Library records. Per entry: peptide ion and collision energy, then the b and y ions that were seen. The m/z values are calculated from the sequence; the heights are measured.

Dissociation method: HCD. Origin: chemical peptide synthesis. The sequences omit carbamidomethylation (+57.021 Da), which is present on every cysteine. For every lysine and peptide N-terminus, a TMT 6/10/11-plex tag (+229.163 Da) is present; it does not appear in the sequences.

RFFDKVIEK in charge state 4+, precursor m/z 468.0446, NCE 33
193.6393: 7 "b1^2"; 309.7048: 3 "y3^2"; 340.7077: 3 "b3^2"; 376.2757: 50 "y1"
384.9025: 13 "b5^3"; 398.2212: 100 "b4^2"; 417.9253: 19 "b6^3"; 455.6200: 19 "b7^3"
498.6342: 11 "b8^3"; 505.3183: 74 "y2"; 537.8680: 68 "y5^2"; 595.3815: 11 "y6^2"
618.4024: 40 "y3"; 626.3843: 9 "b6^2"; 668.9156: 8 "y7^2"; 717.4708: 12 "y4"
747.4477: 4 "b8^2"; 795.4351: 4 "b4"

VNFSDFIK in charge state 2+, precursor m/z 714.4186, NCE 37
329.2386: 63 "b1"; 376.2757: 89 "y1"; 443.2816: 45 "b2"; 489.3598: 30 "y2"
590.3500: 24 "b3"; 636.4282: 82 "y3"; 677.3820: 15 "b4"; 751.4551: 17 "y4"
792.4089: 100 "b5"; 838.4872: 31 "y5"; 939.4774: 46 "b6"; 985.5556: 18 "y6"
1052.5614: 23 "b7"; 1099.5985: 43 "y7"

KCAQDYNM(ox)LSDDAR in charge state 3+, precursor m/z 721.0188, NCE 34
175.1190: 9 "y1"; 246.1561: 100 "y2"; 294.2177: 3 "b1^2"; 361.1830: 16 "y3"
374.2330: 4 "b2^2"; 409.7516: 7 "b3^2"; 473.7809: 10 "b4^2"; 476.2100: 2 "y4"
531.2943: 63 "b5^2"; 563.2420: 5 "y5"; 587.4281: 2 "b1"; 612.8260: 9 "b6^2"
669.8475: 25 "b7^2"; 676.3260: 17 "y6"; 743.3652: 8 "b8^2"; 799.9072: 3 "b9^2"
843.4232: 1 "b10^2"; 900.9367: 3 "b11^2"; 937.4044: 1 "y8"; 958.4501: 10 "b12^2"
993.9687: 1 "b13^2"; 1061.5814: 2 "b5"; 1100.4677: 2 "y9"

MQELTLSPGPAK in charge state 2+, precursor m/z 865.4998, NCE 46
361.2107: 70 "b1"; 376.2757: 47 "y1"; 447.3128: 6 "y2"; 489.2693: 66 "b2"
544.3656: 28 "y3"; 601.3871: 26 "y4"; 618.3119: 100 "b3"; 685.3981: 1 "y11^2"
698.4398: 39 "y5"; 731.3959: 40 "b4"; 785.4719: 8 "y6"; 832.4436: 26 "b5"
945.5276: 4 "b6"; 1032.5597: 3 "b7"

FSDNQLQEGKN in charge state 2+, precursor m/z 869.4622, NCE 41
377.2386: 36 "b1"; 464.2707: 19 "b2"; 490.3187: 11 "y2"; 547.3401: 50 "y3"
579.2976: 100 "b3"; 676.3827: 28 "y4"; 693.3405: 38 "b4"; 804.4413: 27 "y5"
821.3991: 68 "b5"; 917.5254: 19 "y6"; 934.4832: 30 "b6"; 1045.5840: 7 "y7"
1062.5417: 24 "b7"; 1159.6268: 11 "y8"; 1191.5844: 15 "b8"; 1248.6058: 6 "b9"
1274.6538: 5 "y9"; 1361.6858: 9 "y10"

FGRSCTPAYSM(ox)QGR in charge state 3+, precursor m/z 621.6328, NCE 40
175.1190: 68 "y1"; 232.1404: 20 "y2"; 295.6842: 34 "b3^2"; 339.2003: 15 "b4^2"
360.1990: 29 "y3"; 377.2386: 22 "b1"; 419.2156: 17 "b5^2"; 434.2601: 15 "b2"
463.2134: 3 "y8^2"; 469.7394: 34 "b6^2"; 507.2344: 3 "y4"; 518.2658: 10 "b7^2"
553.7844: 100 "b8^2"; 635.3160: 71 "b9^2"; 677.3932: 10 "b4"; 678.8320: 64 "b10^2"
743.8299: 2 "y13^2"; 752.3497: 5 "b11^2"; 828.3669: 8 "y7"; 925.4196: 12 "y8"
938.4716: 7 "b6"; 1106.5614: 14 "b8"; 1269.6248: 3 "b9"; 1356.6567: 3 "b10"

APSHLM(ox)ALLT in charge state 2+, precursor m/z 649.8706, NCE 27
301.2073: 1 "b1"; 368.2212: 5 "b5^2"; 441.7389: 28 "b6^2"; 477.2574: 82 "b7^2"
533.7995: 100 "b8^2"; 590.3415: 36 "b9^2"; 622.3510: 5 "b4"; 735.4351: 4 "b5"
882.4705: 1 "b6"

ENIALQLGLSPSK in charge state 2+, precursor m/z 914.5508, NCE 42
359.2128: 55 "b1"; 376.2757: 41 "y1"; 463.3078: 11 "y2"; 473.2557: 100 "b2"
560.3605: 75 "y3"; 586.3398: 57 "b3"; 647.3926: 33 "y4"; 657.3769: 72 "b4"
760.4766: 4 "y5"; 770.4610: 31 "b5"; 817.4981: 15 "y6"; 898.5195: 23 "b6"
930.5822: 7 "y7"; 1011.6036: 5 "b7"; 1058.6407: 3 "y8"; 1068.6251: 8 "b8"
1171.7247: 2 "y9"; 1181.7091: 2 "b9"; 1242.7620: 1 "y10"; 1268.7412: 1 "b10"